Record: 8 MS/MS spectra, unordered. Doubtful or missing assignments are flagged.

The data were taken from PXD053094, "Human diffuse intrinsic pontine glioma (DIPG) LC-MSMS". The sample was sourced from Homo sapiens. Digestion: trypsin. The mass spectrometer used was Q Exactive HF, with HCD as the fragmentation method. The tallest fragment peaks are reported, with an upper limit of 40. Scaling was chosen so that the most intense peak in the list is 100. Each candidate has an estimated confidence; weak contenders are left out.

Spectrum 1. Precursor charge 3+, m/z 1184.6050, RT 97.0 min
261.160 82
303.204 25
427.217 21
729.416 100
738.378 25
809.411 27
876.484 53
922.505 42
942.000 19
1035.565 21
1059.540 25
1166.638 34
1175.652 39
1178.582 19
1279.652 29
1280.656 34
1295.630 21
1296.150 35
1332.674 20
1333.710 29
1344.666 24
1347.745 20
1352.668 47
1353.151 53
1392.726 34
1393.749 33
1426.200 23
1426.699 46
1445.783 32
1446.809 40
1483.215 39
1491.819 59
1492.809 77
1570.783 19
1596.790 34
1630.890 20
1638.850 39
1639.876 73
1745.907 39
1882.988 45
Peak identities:
- y13, 1347.75
- y23++, 1295.63
- y24++ +N, 1352.67
- y25++ +F, 1426.20
- y26++ +N, 1483.22
- y29++ +GGL, 1596.79
- b2 +LF, 261.16
- b11, 1178.58
- y25++ M+1, 1426.70
Best match: LFVGGLNFNTDEQALEDH(+57.02)FSSFGPISEVVVVK
Certainty: very weak, 15%
Close rivals: LFVGGLNFNTDE(+57.02)QALEDHFSSFGPISEVVVVK (very weak, 5%); LFVGGLNFNTDEQALE(+57.02)DHFSSFGPISEVVVVK (very weak, 5%)
The peaks do not settle the modification site.
Precursor neutral mass: 3550.793 Da

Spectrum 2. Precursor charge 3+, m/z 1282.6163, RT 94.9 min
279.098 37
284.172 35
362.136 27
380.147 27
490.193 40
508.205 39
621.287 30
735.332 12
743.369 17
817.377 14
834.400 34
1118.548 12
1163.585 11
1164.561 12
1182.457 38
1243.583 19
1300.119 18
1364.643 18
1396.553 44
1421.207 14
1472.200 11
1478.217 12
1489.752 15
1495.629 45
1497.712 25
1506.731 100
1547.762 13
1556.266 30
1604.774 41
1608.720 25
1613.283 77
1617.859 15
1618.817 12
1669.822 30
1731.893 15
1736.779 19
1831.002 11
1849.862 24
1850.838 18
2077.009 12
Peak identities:
- y2 +HK, 284.17
- y6, 743.37
- b2 +DY, 279.10
- b3 +T, 380.15
- b4 +Q, 508.21
- b5 +I, 621.29
- b6 +N, 735.33
- b7 +V, 834.40
- b10 +GNL, 1118.55
- b3-H2O, 362.14
- b4-H2O, 490.19
- b7-NH3, 817.38
Best match: DYTQINVGNLELSANHN(+0.98)ILQIVDVC(+57.02)M(+15.99)ESEKDHK at M+2
Certainty: weak, 45%
Close rivals: DYTQINVGNLELSANHNILQIVDVC(+57.02)M(+15.99)ESEKDHK at M+3 (very weak, 25%); DYTQINVGNLELSANHNILQ(+0.98)IVDVC(+57.02)M(+15.99)ESEKDHK at M+2 (very weak, 10%); DYTQINVGNLELSAN(+0.98)HNILQIVDVC(+57.02)M(+15.99)ESEKDHK at M+2 (very weak, 5%)
The extra dalton could be deamidation or an isotope peak.
Precursor neutral mass: 3844.827 Da (M+2 peak)

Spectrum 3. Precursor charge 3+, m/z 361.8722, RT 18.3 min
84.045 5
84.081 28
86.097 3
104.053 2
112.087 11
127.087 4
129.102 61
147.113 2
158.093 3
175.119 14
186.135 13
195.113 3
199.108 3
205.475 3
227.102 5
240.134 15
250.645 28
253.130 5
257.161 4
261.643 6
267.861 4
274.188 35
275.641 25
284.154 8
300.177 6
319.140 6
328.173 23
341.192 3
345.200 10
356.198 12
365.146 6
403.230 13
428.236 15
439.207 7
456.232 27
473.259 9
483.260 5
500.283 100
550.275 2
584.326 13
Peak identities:
- y1 +R, 175.12
- y2 +V, 274.19
- y3 +E, 403.23
- y4 +P, 500.28
- y4++, 250.65
- b2 +(+57.02)-RN, 328.17
- b3 +Q, 456.23
- b4 +K, 584.33
- b5++ +P, 341.19
- y1-NH3, 158.09
- y2-NH3, 257.16
- y4-NH3, 483.26
- b3-NH3, 439.21
- b4-NH3++, 284.15
- a1, 186.14
- a2, 300.18
- a3, 428.24
- precursor-NH3+++, 356.20
- internal PE-CO, 199.11
- internal PE, 227.10
- imm. E-H2O, 84.05
- imm. K-NH3, 84.08
- imm. R-NH3, 112.09
Best match: (+57.02)-RNQKPEVR
Certainty: moderate, 75%
Precursor neutral mass: 1082.595 Da

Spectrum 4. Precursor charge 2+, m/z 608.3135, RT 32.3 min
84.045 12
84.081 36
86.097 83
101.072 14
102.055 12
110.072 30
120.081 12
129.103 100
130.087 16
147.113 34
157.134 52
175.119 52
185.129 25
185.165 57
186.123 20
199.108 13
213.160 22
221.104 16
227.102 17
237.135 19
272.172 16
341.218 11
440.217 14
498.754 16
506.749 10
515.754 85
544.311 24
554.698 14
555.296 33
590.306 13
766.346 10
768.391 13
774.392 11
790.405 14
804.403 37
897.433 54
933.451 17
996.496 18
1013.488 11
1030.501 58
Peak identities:
- y1 +R, 175.12
- y2 +P, 272.17
- y7, 804.40
- y8 +E, 933.45
- y9 +P, 1030.50
- y9++, 515.75
- b2 +GK, 186.12
- y9-H2O++, 506.75
- imm. E-H2O, 84.05
- imm. K-NH3, 84.08
- imm. E, 102.06
Best match: GKPESC(+71.04)AVTPR
Certainty: moderate, 70%
Precursor neutral mass: 1214.612 Da

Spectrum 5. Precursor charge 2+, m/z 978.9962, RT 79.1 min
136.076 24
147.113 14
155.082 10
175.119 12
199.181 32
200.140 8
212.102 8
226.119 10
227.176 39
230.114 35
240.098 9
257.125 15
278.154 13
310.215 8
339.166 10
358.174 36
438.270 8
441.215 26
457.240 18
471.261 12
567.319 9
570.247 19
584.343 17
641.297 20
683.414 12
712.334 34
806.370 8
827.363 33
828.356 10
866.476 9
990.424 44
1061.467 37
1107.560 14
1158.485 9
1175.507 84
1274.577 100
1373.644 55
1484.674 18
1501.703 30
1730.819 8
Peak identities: no assignments
Best match: unassigned
Precursor neutral mass: 1955.978 Da

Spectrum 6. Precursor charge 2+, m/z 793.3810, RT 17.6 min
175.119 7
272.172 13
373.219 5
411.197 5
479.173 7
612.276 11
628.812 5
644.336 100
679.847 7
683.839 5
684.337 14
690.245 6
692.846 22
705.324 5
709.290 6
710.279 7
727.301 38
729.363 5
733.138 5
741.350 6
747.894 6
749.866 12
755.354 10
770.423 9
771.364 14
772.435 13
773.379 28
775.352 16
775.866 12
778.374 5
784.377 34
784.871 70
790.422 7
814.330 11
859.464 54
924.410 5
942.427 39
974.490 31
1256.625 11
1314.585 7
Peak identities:
- y1 +R, 175.12
- y2 +P, 272.17
- y3 +T, 373.22
- y6 +PSS, 644.34
- y7 +K, 772.44
- y8 +S, 859.46
- y9 +D, 974.49
- y12 +N(-17.03)GK, 1256.63
- y12++, 628.81
- y13++ +Q, 692.85
- y14++ +N, 749.87
- b6, 612.28
- b7 +D, 727.30
- b8 +S, 814.33
- b9 +K, 942.43
- b13, 1314.59
- y13-H2O++, 683.84
- y13-NH3++, 684.34
- y14-NH3++, 741.35
- b7-H2O, 709.29
- b7-NH3, 710.28
- b9-H2O, 924.41
- precursor-H2O++, 784.38
- precursor-NH3++, 784.87
- internal QN(-17.03)GK, 411.20
Best match: SNQN(-17.03)GKDSKPSSTPR
Certainty: moderate, 70%
Precursor neutral mass: 1584.747 Da

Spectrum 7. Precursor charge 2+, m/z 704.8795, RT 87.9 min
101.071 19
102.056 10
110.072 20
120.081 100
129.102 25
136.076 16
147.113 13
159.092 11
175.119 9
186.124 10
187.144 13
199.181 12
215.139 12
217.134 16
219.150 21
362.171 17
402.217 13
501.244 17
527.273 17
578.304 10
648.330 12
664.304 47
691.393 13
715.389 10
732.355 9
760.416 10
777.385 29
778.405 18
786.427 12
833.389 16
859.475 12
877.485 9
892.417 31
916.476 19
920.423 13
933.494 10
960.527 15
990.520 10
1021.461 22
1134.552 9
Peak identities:
- y1 +K, 147.11
- y8, 916.48
- y9++ +H, 527.27
- y11++ +IE, 648.33
- b8, 877.49
- y1-H2O, 129.10
- b8-H2O, 859.48
- a2, 199.18
- imm. Q, 101.07
- imm. E, 102.06
- imm. H, 110.07
Best match: IIEHGLVDEQQK
Certainty: strong, 85%
Modified residues: none | Calculated mass: 1407.7358 Da | Error: +6.1 ppm | Cleavages seen: 5 of 11 | Precursor neutral mass: 1407.744 Da

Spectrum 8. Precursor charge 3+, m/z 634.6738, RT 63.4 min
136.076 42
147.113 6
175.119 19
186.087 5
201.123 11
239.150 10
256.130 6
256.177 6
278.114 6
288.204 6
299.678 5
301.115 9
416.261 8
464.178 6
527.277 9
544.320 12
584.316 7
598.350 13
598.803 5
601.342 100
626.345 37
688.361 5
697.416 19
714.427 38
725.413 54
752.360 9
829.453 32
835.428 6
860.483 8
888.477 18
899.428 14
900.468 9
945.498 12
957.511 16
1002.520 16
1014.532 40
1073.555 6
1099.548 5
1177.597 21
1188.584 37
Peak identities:
- y1 +R, 175.12
- y2 +I, 288.20
- y3 +Q, 416.26
- y4 +Q, 544.32
- y5 +G, 601.34
- y6 +I, 714.43
- y7 +D, 829.45
- y9 +GA, 957.51
- y10 +G, 1014.53
- y11 +Y, 1177.60
- b2 +VR, 256.18
- b4 +PC(+71.04), 527.28
- b5 +V, 626.35
- b6 +V, 725.41
- b7 +Y, 888.48
- b8 +G, 945.50
- b9 +G, 1002.52
- b10 +A, 1073.56
- b11 +D, 1188.58
- y5-NH3, 584.32
- b2-NH3, 239.15
- a5, 598.35
- a6, 697.42
- a7, 860.48
- internal GQ, 186.09
- internal YGG, 278.11
- internal GGAD, 301.12
- imm. Y, 136.08
Best match: VRPC(+71.04)VVYGGADIGQQIR
Certainty: moderate, 75%
Precursor neutral mass: 1901.000 Da